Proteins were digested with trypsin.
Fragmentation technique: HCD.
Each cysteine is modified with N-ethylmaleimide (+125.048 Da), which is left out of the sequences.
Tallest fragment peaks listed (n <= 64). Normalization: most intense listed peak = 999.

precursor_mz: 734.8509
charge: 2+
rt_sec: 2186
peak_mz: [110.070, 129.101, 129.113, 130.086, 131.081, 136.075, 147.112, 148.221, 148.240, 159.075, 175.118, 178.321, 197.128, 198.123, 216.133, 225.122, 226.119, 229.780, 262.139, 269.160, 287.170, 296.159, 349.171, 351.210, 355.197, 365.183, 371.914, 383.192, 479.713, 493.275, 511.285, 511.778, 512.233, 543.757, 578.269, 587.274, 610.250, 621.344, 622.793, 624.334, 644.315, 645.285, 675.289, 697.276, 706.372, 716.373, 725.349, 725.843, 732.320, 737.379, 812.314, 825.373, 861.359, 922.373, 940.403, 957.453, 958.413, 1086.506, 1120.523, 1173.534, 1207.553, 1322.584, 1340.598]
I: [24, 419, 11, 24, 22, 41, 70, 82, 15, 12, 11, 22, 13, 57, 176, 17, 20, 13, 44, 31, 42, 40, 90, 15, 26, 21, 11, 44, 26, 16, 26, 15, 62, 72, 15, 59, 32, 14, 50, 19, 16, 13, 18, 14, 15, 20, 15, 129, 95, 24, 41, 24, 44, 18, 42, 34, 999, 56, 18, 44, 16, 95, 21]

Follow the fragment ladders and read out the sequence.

Converting the precursor at m/z 734.8509 (2+) to neutral mass gives 1467.687 Da.

Here is the y series, read from the C-terminus and starting from water plus a proton (19.018):
y1 147.112: +128.094 = K
y2 262.139: +115.027 = D
y3 349.171: +87.032 = S
y4 512.233: +163.062 = Y
y5 675.289: +163.056 = Y
y6 732.320: +57.031 = G
y7 861.359: +129.039 = E
y8 958.413: +97.054 = P
y9 1086.506: +128.093 = K
y10 1173.534: +87.028 = S
Interval from the last y ion to the full peptide (MH+): 295.16 = an open gap

From the N-terminus, the b series, with one proton (1.007) as its origin:
b? 225.122: +224.115 = an open gap
b? 296.159: +71.037 = A
b? 383.192: +87.033 = S
b? 511.285: +128.093 = K
b? 737.379: +226.094 = perhaps E + P (order unknown)
b? 957.453: +220.074 = perhaps G + Y (order unknown)
b? 1120.523: +163.070 = Y
b? 1207.553: +87.030 = S
b? 1322.584: +115.031 = D
Last b -> MH+ - H2O (whole peptide): 128.10 = K

Putting the steps together: [gap 224.115]ASKPEGYYSDK. This is not a full sequence.

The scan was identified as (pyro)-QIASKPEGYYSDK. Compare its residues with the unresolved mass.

The gap of 224.115 is (pyro)-QI, calculated 224.116.
Calculated mass 1467.688 Da; observed 1467.687 Da.

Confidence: confident, 99%
Marked peaks: 129.101 y1-H2O, 130.086 y1-NH3, 131.081 int AS-CO, 136.075 imm Y, 147.112 y1, 159.075 int AS, 197.128 a2, 198.123 int SK-H2O, 216.133 int SK, 225.122 b2, 262.139 y2, 269.160 int ASK-H2O, 287.170 int ASK, 296.159 b3, 349.171 y3, 355.197 a4, 365.183 b4-H2O, 383.192 b4, 479.713 y8^2, 493.275 b5-H2O, 511.285 b5, 512.233 y4, 543.757 y9^2, 578.269 y10-H2O^2, 587.274 y10^2, 610.250 int PEGYY, 622.793 y11^2, 675.289 y5, 697.276 int PEGYYS, 725.843 parent-H2O^2, 732.320 y6, 737.379 b7, 861.359 y7, 940.403 y8-H2O, 957.453 b9, 958.413 y8, 1086.506 y9, 1120.523 b10, 1173.534 y10, 1207.553 b11, 1322.584 b12